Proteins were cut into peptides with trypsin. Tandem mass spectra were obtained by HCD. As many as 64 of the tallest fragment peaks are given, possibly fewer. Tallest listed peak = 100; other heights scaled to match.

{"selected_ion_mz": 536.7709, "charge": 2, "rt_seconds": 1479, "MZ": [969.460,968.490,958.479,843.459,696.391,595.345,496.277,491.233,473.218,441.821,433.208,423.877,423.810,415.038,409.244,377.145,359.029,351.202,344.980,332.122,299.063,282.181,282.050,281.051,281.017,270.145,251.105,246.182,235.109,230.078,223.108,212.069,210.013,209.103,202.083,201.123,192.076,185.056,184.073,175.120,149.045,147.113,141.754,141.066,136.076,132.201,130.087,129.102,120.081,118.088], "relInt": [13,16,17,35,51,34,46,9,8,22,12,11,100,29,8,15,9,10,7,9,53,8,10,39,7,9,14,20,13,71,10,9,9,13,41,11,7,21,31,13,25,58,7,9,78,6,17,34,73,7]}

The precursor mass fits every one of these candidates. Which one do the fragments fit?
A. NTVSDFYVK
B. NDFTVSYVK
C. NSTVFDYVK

Choice B (NDFTVSYVK). Matched b and y ion counts: 4 for A, 10 for B and 5 for C.

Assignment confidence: 0.99
Peak assignments: 136.08 [imm(Y)], 120.08 [imm(F)], 230.08 [b(2)], 147.11 [y(1)], 696.39 [y(6)], 496.28 [y(4)], 202.08 [a(2)], 843.46 [y(7)], 595.35 [y(5)], 129.10 [y(1)-H2O], 246.18 [y(2)], 130.09 [y(1)-NH3], 958.48 [y(8)], 377.15 [b(3)], 201.12 [int(TV)], 212.07 [b(2)-H2O], 409.24 [y(3)]